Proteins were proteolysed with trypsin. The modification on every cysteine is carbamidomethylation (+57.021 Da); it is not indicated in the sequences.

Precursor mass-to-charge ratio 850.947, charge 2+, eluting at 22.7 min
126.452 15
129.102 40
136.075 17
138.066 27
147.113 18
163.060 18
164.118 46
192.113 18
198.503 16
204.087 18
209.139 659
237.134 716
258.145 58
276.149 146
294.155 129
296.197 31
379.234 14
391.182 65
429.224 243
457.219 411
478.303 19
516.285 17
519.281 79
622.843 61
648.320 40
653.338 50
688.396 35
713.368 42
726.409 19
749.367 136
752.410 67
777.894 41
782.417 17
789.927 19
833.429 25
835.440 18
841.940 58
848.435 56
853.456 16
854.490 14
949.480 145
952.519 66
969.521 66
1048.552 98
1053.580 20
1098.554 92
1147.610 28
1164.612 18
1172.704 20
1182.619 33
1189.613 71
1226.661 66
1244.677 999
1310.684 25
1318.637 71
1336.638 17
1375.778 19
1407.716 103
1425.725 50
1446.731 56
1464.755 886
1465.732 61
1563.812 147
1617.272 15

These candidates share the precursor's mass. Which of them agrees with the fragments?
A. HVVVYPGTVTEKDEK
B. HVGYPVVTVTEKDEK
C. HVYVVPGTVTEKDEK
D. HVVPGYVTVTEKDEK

B fits best. The b and y ions that match come to 20 for A, 27 for B, 20 for C and 22 for D.

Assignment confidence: very high
Fragment matches: y1-H2O = 129.102 | imm Y = 136.075 | y1 = 147.113 | a2 = 209.139 | b2 = 237.134 | y2-H2O = 258.145 | b3-H2O = 276.149 | b3 = 294.155 | internal-PVV = 296.197 | y3 = 391.182 | a4 = 429.224 | b4 = 457.219 | y4 = 519.281 | y11 2+ = 622.843 | y5 = 648.320 | b6 = 653.338 | b13 2+ = 713.368 | y6 = 749.367 | b7 = 752.410 | b14 2+ = 777.894 | y14 2+ = 782.417 | b8-H2O = 835.440 | parent-H2O 2+ = 841.940 | y7 = 848.435 | b8 = 853.456 | y8 = 949.480 | b9 = 952.519 | y9 = 1048.552 | b10 = 1053.580 | y10 = 1147.610 | b11-H2O = 1164.612 | b11 = 1182.619 | y11-H2O = 1226.661 | y11 = 1244.677 | y12 = 1407.716 | b13 = 1425.725 | y13-H2O = 1446.731 | y13 = 1464.755 | y14 = 1563.812